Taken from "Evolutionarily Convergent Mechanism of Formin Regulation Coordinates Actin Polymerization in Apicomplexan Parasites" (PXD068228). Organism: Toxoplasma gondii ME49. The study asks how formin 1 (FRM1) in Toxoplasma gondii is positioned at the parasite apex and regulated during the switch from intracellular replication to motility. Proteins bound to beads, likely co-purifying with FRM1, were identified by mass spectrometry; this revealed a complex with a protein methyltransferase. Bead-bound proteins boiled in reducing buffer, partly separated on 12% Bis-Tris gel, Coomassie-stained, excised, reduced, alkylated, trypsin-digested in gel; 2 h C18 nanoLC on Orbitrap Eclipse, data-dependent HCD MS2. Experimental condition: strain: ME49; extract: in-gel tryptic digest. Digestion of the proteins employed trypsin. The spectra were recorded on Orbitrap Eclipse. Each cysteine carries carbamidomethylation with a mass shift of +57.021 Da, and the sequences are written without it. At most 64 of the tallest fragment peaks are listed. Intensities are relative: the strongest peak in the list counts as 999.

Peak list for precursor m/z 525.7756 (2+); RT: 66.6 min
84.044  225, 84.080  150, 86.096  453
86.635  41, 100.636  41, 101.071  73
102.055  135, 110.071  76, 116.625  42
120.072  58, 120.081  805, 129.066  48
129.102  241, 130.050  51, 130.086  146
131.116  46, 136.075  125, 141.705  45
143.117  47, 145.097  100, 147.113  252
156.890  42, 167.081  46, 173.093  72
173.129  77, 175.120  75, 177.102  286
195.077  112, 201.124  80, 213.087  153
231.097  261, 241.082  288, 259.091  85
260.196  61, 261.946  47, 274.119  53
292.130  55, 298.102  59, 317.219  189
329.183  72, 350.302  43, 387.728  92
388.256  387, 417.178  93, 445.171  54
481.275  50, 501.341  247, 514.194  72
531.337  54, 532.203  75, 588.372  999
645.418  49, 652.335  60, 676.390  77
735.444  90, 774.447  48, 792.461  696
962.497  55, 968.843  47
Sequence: EEGFSLAGLK
Est. probability: 99%
Elemental formula: C47H75N11O16
Error: -2.5 ppm
Cleavages seen: 8 of 9
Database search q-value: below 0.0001
Species: Toxoplasma gondii
Residues whose order the peaks leave open: none
Fragment assignments: y1 (147.113), y2 (260.196), y3 (317.219), y4 (388.256), y5 (501.341), y6 (588.372), y7 (735.444), y8 (792.461), b2 (259.091), y1-H2O (129.102), y1-NH3 (130.086), y8-H2O (774.447), y8-H2O²⁺ (387.728), b2-H2O (241.082), b3-H2O (298.102), b4-H2O (445.171), b5-H2O (532.203), a1 (102.055), a2 (231.097), internal AG-CO (101.071), internal AG (129.066), internal SL-CO (173.129), internal SL (201.124), internal GFS-H2O (274.119), internal GFS (292.130), internal SLAG (329.183), E-H2O immonium (84.044), K-NH3 immonium (84.080), L/I immonium (86.096), F immonium (120.081)